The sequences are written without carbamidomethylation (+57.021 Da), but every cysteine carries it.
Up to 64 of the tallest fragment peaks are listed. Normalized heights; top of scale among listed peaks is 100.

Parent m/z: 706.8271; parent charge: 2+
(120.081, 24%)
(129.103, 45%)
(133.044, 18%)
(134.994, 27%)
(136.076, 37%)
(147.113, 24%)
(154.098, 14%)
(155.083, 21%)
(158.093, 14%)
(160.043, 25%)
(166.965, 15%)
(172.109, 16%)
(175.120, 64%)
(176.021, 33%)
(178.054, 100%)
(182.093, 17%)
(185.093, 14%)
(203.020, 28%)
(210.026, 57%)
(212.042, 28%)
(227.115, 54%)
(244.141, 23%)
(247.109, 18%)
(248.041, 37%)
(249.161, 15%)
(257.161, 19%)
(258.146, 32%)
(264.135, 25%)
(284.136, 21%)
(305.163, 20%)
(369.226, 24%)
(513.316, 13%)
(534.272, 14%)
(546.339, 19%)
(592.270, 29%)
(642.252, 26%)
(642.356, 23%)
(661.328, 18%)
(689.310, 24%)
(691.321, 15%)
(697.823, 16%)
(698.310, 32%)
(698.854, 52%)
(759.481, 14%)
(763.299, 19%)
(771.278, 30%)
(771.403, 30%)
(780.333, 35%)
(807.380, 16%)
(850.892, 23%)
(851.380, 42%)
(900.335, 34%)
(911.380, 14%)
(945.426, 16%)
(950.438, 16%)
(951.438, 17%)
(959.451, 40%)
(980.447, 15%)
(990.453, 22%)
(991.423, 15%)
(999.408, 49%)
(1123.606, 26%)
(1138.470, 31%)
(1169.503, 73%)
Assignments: 175.120 (y1); 642.252 (y4); 900.335 (y6); 999.408 (y7); 1169.503 (y9); 244.141 (b2); 513.316 (b5); 257.161 (b5^2); 642.356 (b6); 771.403 (b7); 158.093 (y1-17); 305.163 (y2-17); 227.115 (b2-17); 284.136 (b3-17); 697.823 (parent-18^2); 698.310 (parent-17^2); 120.081 (F immonium); 133.044 (C(cam) immonium)
Top hit: SRGIVEECCFR - 99%
Chemical formula: C57H93N19O19S2
Theoretical neutral mass: 1411.6337 Da
Mass error: +4.2 ppm
Bonds covered: 6 of 10
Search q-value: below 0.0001
Source protein: Insulin-like growth factor 2 (IGF2, P01344)
Protein positions: 63-73
Organism: Homo sapiens
Stretches of unproven order: S1-R2, G3-I4, C8-F10

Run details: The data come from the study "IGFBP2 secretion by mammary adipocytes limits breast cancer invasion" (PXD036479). The biological source of the sample is Homo sapiens. The digest was prepared with trypsin. Mass spectrometer Q Exactive HF, fragmentation HCD.